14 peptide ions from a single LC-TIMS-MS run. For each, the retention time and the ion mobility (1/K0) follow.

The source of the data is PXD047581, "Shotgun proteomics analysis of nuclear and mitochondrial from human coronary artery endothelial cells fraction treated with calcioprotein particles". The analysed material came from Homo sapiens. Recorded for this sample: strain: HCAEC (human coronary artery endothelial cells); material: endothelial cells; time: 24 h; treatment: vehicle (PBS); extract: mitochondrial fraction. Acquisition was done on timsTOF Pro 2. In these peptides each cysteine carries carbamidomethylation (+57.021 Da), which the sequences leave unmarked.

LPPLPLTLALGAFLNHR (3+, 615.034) RT 53.3 min; 1/K0 = 0.926
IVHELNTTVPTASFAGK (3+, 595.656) RT 25.0 min; 1/K0 = 0.822
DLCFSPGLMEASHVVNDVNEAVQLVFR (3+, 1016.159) RT 54.0 min; 1/K0 = 1.028
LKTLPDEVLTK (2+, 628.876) RT 21.1 min; 1/K0 = 0.933
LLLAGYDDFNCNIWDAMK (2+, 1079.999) RT 50.5 min; 1/K0 = 1.210
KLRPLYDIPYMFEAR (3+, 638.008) RT 39.8 min; 1/K0 = 0.855
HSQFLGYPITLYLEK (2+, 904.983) RT 42.7 min; 1/K0 = 1.098
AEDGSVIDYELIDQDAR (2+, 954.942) RT 36.2 min; 1/K0 = 1.115
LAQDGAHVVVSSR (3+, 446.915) RT 10.5 min; 1/K0 = 0.769
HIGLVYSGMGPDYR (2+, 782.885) RT 25.7 min; 1/K0 = 1.034
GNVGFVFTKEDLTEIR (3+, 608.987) RT 36.8 min; 1/K0 = 0.870
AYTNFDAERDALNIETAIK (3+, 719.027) RT 37.9 min; 1/K0 = 0.929
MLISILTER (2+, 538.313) RT 38.6 min; 1/K0 = 0.881
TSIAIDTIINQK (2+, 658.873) RT 32.6 min; 1/K0 = 0.947